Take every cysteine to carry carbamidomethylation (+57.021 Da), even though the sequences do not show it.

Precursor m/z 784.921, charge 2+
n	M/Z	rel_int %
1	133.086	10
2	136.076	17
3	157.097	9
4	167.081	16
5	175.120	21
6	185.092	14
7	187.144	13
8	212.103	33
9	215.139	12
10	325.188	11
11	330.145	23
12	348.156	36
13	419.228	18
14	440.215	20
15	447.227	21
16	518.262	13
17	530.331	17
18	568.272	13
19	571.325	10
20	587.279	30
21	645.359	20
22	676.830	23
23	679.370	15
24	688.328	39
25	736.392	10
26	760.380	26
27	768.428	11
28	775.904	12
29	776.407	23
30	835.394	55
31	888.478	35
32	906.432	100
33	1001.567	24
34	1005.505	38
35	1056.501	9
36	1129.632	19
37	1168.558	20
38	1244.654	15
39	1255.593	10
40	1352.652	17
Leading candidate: PNLDQLKDDEILR
Certainty: 99%
Molecular formula: C67H113N19O24; Theoretical neutral mass: 1567.8206 Da; Explained intensity: 38%; Backbone bonds with an ion: 11 of 12; Organism: Homo sapiens; Order taken from the database: none
Peak identities: y1 at 175.12; y4 at 530.33; y5 at 645.36; y6 at 760.38; y7 at 888.48; y8 at 1001.57; y9 at 1129.63; y10 at 1244.65; y11++ at 679.37; y12++ at 736.39; b2 at 212.10; b3 at 325.19; b4 at 440.22; b5 at 568.27; b10 at 1168.56; precursor-H2O++ at 775.90; precursor-NH3++ at 776.41

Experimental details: The sample is from Homo sapiens. Method used for fragmentation: HCD.